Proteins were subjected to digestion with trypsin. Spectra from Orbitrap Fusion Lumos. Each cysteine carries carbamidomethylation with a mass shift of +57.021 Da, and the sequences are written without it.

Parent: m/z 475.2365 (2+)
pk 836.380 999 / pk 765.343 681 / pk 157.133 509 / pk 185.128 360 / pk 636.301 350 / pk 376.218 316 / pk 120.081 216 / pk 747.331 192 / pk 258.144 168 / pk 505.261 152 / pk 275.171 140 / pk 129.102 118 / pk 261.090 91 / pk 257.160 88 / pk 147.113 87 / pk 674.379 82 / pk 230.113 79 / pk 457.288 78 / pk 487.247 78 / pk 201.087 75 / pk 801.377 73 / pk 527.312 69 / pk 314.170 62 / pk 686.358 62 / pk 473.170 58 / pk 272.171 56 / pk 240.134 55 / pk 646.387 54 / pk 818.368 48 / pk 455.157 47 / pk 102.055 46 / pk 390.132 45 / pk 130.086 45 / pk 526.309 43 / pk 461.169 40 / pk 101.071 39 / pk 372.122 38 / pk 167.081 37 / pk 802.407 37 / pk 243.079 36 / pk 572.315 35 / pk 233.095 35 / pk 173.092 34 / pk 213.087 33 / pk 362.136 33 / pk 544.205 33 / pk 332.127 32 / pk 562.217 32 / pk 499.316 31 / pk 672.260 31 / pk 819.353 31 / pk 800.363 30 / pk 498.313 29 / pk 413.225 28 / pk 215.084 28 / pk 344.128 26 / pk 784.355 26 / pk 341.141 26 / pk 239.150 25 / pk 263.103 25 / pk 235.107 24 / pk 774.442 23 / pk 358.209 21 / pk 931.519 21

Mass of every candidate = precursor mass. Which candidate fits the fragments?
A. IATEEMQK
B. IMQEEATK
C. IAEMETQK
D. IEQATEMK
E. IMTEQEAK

Selected: C, IAEMETQK. Matched b and y ion counts: 5 for A, 2 for B, 9 for C, 2 for D and 2 for E.

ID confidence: confident, 99%
Explained peaks: 147.113 = y1 +K | 275.171 = y2 +Q | 376.218 = y3 +T | 505.261 = y4 +E | 636.301 = y5 +M | 765.343 = y6 +E | 836.380 = y7 +A | 185.128 = b2 +IA | 314.170 = b3 +E | 129.102 = y1-H2O | 130.086 = y1-NH3 | 257.160 = y2-H2O | 258.144 = y2-NH3 | 358.209 = y3-H2O | 487.247 = y4-H2O | 747.331 = y6-H2O | 818.368 = y7-H2O | 819.353 = y7-NH3 | 157.133 = a2 | 173.092 = int(AE-CO) | 201.087 = int(AE) | 230.113 = int(TQ) | 233.095 = int(EM-CO) | 243.079 = int(EM-H2O) | 261.090 = int(EM) | 332.127 = int(AEM) | 344.128 = int(MET-H2O) | 362.136 = int(MET) | 372.122 = int(EME-H2O) | 390.132 = int(EME) | 461.169 = int(AEME) | 101.071 = Imm-Q | 102.055 = Imm-E